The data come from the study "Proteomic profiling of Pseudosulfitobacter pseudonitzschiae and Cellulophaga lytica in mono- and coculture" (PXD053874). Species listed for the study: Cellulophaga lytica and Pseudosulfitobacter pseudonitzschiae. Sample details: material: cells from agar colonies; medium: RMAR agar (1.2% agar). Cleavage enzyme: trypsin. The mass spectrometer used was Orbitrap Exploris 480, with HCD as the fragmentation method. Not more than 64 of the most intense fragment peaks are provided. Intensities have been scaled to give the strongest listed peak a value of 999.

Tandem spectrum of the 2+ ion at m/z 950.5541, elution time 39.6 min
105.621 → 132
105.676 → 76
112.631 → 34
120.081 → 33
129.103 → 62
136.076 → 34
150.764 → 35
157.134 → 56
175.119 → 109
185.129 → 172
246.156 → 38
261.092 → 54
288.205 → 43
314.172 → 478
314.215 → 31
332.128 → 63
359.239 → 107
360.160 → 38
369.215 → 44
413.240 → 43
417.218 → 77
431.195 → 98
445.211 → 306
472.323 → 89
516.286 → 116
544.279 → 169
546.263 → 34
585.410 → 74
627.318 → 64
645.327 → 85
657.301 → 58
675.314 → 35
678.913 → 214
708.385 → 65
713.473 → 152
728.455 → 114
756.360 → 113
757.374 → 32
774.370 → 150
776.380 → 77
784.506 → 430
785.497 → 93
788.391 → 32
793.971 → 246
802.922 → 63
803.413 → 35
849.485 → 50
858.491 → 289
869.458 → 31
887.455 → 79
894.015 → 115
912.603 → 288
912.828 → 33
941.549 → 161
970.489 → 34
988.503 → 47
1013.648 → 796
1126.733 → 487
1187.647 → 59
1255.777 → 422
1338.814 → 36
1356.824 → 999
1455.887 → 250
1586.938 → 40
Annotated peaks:
y1: 175.119
y2: 288.205
y3: 359.239
y4: 472.323
y5: 585.410
y6: 713.473
y7: 784.506
y8: 912.603
y9: 1013.648
y10: 1126.733
y11: 1255.777
y12: 1356.824
y12²⁺: 678.913
y13: 1455.887
y13²⁺: 728.455
y14: 1586.938
y14²⁺: 793.971
y15²⁺: 858.491
y16²⁺: 894.015
b2: 185.129
b3: 314.172
b4: 445.211
b5: 544.279
b6: 645.327
b7: 774.370
b8: 887.455
b9: 988.503
b11: 1187.647
y12-H2O: 1338.814
y15-H2O²⁺: 849.485
b6-H2O: 627.318
b7-H2O: 756.360
b8-H2O: 869.458
b9-H2O: 970.489
a2: 157.134
a4: 417.218
a5: 516.286
prec-H2O²⁺: 941.549
internal EM: 261.092
internal AEM: 332.128
internal EMV: 360.160
internal AEMV: 431.195
Candidate: LAEMVTEITKAQLLALR, very high, 99%
Error: +3.9 ppm
Protein match: Glutaryl-CoA dehydrogenase (Celly_1694, F0RAW2)